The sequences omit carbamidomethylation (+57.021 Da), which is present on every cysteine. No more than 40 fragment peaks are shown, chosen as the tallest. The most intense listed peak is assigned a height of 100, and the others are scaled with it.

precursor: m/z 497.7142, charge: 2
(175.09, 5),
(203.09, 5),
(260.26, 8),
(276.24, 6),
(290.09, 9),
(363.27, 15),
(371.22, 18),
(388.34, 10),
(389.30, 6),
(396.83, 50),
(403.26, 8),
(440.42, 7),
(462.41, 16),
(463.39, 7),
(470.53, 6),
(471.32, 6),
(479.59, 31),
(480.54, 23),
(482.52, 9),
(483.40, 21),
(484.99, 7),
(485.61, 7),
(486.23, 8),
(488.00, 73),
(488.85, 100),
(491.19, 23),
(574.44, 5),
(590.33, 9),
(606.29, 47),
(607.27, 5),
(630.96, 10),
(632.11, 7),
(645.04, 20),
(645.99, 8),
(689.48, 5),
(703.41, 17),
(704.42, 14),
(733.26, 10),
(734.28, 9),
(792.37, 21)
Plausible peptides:
1. DSWDQSTR	firm, 99%
Formula: C40H59N13O17; Calculated mass: 993.4152 Da; Precursor error: -1.3 ppm; Matched intensity: 46%; Backbone bonds with an ion: 6 of 7
Fragment annotation:
* 203.09 = b2
* 276.24 = y2
* 363.27 = y3
* 371.22 = b3-H2O
* 396.83 = y6^2
* 440.42 = y7^2
* 486.23 = b4-H2O
* 488.85 = prec-H2O^2
* 491.19 = y4
* 606.29 = y5
* 607.27 = y5 isotope
* 792.37 = y6

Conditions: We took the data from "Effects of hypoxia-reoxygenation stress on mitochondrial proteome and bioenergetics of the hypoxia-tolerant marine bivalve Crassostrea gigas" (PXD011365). The biological source of the sample is Magallana gigas. Recorded for this sample: material: gill mitochondria; extract: phosphoprotein-enriched mitochondrial proteins. Protein digestion was performed with trypsin. Fragmentation | CID. MS2 resolution: low (0.5 m/z tolerance).